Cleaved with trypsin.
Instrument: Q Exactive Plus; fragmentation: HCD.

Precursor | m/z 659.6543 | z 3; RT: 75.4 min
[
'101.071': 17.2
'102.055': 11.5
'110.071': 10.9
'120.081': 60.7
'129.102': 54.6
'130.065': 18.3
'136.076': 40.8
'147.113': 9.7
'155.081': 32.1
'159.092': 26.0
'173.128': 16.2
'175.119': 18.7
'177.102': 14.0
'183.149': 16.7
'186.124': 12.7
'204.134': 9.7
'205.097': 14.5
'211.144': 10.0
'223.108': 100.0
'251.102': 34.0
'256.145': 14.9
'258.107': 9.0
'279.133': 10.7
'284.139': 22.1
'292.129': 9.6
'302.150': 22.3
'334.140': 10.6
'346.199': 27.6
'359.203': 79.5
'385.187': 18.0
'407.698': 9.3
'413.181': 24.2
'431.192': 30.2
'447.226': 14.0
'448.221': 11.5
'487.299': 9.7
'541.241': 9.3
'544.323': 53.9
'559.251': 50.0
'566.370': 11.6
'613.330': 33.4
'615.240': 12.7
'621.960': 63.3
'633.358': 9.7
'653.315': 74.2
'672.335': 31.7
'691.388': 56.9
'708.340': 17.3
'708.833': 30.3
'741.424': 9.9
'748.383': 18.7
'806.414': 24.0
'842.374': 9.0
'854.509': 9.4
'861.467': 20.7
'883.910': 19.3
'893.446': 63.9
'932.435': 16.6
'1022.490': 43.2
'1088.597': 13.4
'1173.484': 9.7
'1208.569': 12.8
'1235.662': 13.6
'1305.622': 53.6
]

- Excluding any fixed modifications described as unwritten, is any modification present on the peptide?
  Nope.

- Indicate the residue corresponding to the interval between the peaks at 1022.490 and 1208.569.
  The interval measures 186.079 and matches tryptophan (W), residue mass 186.079.

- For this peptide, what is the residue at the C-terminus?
  R = arginine.

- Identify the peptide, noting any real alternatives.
  1. IPGFEQPWESDFGKPSR (prob. 99%)

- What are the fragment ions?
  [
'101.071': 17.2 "imm(Q)"
'102.055': 11.5 "imm(E)"
'110.071': 10.9 "n/a"
'120.081': 60.7 "imm(F)"
'129.102': 54.6 "n/a"
'130.065': 18.3 "n/a"
'136.076': 40.8 "n/a"
'147.113': 9.7 "n/a"
'155.081': 32.1 "internal PG"
'159.092': 26.0 "imm(W)"
'173.128': 16.2 "n/a"
'175.119': 18.7 "y1"
'177.102': 14.0 "internal GF-CO"
'183.149': 16.7 "a2"
'186.124': 12.7 "internal GK"
'204.134': 9.7 "n/a"
'205.097': 14.5 "internal GF"
'211.144': 10.0 "b2"
'223.108': 100.0 "n/a"
'251.102': 34.0 "n/a"
'256.145': 14.9 "internal PW-CO"
'258.107': 9.0 "internal EQ"
'279.133': 10.7 "n/a"
'284.139': 22.1 "internal PW"
'292.129': 9.6 "n/a"
'302.150': 22.3 "internal PGF"
'334.140': 10.6 "internal GFE"
'346.199': 27.6 "y6++"
'359.203': 79.5 "y3"
'385.187': 18.0 "n/a"
'407.698': 9.3 "n/a"
'413.181': 24.2 "internal PWE"
'431.192': 30.2 "internal PGFE"
'447.226': 14.0 "y8++"
'448.221': 11.5 "internal DFGK"
'487.299': 9.7 "y4"
'541.241': 9.3 "internal EQPW"
'544.323': 53.9 "y5"
'559.251': 50.0 "internal PGFEQ"
'566.370': 11.6 "n/a"
'613.330': 33.4 "n/a"
'615.240': 12.7 "internal PWESD"
'621.960': 63.3 "y16+++"
'633.358': 9.7 "n/a"
'653.315': 74.2 "y11++"
'672.335': 31.7 "b6"
'691.388': 56.9 "y6"
'708.340': 17.3 "y12-H2O++"
'708.833': 30.3 "y12-NH3++"
'741.424': 9.9 "n/a"
'748.383': 18.7 "n/a"
'806.414': 24.0 "y7"
'842.374': 9.0 "n/a"
'854.509': 9.4 "n/a"
'861.467': 20.7 "n/a"
'883.910': 19.3 "y15++"
'893.446': 63.9 "y8"
'932.435': 16.6 "y16++"
'1022.490': 43.2 "y9"
'1088.597': 13.4 "n/a"
'1173.484': 9.7 "n/a"
'1208.569': 12.8 "y10"
'1235.662': 13.6 "n/a"
'1305.622': 53.6 "y11"
]